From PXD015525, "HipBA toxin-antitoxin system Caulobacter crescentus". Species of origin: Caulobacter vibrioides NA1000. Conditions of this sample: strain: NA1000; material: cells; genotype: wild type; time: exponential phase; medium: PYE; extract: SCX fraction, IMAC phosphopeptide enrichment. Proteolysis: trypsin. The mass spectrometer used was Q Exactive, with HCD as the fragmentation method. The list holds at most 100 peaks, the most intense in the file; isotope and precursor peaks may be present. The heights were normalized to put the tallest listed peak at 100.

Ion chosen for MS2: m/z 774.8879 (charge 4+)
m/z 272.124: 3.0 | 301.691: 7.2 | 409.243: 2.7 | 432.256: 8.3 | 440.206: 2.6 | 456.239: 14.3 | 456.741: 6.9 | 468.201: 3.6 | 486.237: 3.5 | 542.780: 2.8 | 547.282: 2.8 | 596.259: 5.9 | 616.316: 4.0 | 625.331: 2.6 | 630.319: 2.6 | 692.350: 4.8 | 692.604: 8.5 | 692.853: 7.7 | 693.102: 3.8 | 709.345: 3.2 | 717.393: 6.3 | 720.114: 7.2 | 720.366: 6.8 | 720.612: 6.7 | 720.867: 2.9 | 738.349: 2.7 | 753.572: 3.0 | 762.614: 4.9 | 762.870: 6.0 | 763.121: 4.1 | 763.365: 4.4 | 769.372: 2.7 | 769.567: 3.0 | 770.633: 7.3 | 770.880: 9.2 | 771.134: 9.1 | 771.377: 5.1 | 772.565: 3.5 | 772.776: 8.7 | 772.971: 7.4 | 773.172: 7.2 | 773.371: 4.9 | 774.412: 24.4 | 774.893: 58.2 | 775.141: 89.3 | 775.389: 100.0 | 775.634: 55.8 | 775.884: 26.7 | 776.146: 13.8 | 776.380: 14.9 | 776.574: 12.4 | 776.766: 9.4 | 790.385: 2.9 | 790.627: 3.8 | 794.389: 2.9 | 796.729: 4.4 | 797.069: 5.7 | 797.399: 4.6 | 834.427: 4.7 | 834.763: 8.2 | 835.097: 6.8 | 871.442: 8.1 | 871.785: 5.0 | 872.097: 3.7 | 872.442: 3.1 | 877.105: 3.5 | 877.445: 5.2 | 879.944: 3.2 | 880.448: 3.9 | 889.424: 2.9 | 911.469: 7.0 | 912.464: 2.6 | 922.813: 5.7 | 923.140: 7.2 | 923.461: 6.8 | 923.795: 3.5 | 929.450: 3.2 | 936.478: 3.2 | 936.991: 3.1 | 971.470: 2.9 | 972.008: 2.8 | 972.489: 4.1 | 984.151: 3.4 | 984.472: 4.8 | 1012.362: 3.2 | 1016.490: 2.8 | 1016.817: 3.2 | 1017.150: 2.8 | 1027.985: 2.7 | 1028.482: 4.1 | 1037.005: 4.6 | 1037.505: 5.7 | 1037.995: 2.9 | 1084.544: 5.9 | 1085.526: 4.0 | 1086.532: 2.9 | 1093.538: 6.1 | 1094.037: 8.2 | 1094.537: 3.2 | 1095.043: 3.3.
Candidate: AMQHQIESTQAIGQRYETIHGGLDSIGR, probability 99%
Precursor mass error: +0.6 ppm
Intensity explained: 28%
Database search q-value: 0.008
From protein: Intermediate filament-like cell shape determinant creS (creS, A0A0H3CD98)
Position in protein: 27-54
Protein's organism: Caulobacter vibrioides
Cleavage: one end was not made by the enzyme
Order not fixed by the main ion series: A1-Q3, E7-Q10, G13-T18, H20-G21, G22-L23, S25-R28
Marked peaks: y4 (432.256), a4 (440.206), y9²⁺ (456.239), y9²⁺ iso1 (456.741), b4 (468.201), y5 (547.282), b5 (596.259), y25⁴⁺ (692.350), y25⁴⁺ iso1 (692.604), y25⁴⁺ iso2 (692.853), y25⁴⁺ iso3 (693.102), b6 (709.345), y7 (717.393), p-NH3⁴⁺ (770.633), p-NH3⁴⁺ iso1 (770.880), p-NH3⁴⁺ iso2 (771.134), y22³⁺ (796.729), y22³⁺ iso1 (797.069), y22³⁺ iso2 (797.399), y23³⁺ (834.427), y23³⁺ iso1 (834.763), y23³⁺ iso2 (835.097), y16-NH3²⁺ (871.442), y24³⁺ (877.105), y24³⁺ iso1 (877.445), y16²⁺ (879.944), y16²⁺ iso1 (880.448), y9 (911.469), y25³⁺ (922.813), y25³⁺ iso1 (923.140), y17²⁺ (936.478), y18²⁺ (972.008), b18-H2O²⁺ (1027.985), b18-NH3²⁺ (1028.482), b18²⁺ (1037.005), b18²⁺ iso1 (1037.505), b19-H2O²⁺ (1084.544), b19²⁺ (1093.538), b19²⁺ iso1 (1094.037), b19²⁺ iso2 (1094.537), b19²⁺ iso3 (1095.043)